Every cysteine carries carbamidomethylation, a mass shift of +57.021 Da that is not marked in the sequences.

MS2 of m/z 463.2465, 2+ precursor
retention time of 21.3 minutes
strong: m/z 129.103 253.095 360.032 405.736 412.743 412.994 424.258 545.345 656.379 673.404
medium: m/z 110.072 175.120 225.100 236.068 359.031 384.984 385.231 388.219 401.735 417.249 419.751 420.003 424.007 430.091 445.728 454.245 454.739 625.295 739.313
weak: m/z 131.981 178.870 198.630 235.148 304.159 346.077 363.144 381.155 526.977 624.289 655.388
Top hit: DHQKLER [0.99]
Calculated mass: 924.4777 Da
Precursor mass error: +0.8 ppm
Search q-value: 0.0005
Observed mass: 924.478 Da
Order taken from the database: L5-E6
Marked peaks: y1 = 175.120; y3 = 417.249; y4 = 545.345; y5 = 673.404; y6^2+ = 405.736; b2 = 253.095; b3 = 381.155; y5-H2O = 655.388; y5-NH3 = 656.379; b3-H2O = 363.144; a2 = 225.100; parent-H2O^2+ = 454.245; parent-NH3^2+ = 454.739; immonium H = 110.072

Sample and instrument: organism=Homo sapiens. Experimental condition: strain: Huh7.5; material: hepatoma cells; treatment: transfected with eYFP-ATZ; extract: GFP-Trap pull-down of eYFP-ATZ. The protease used was trypsin. These are HCD spectra.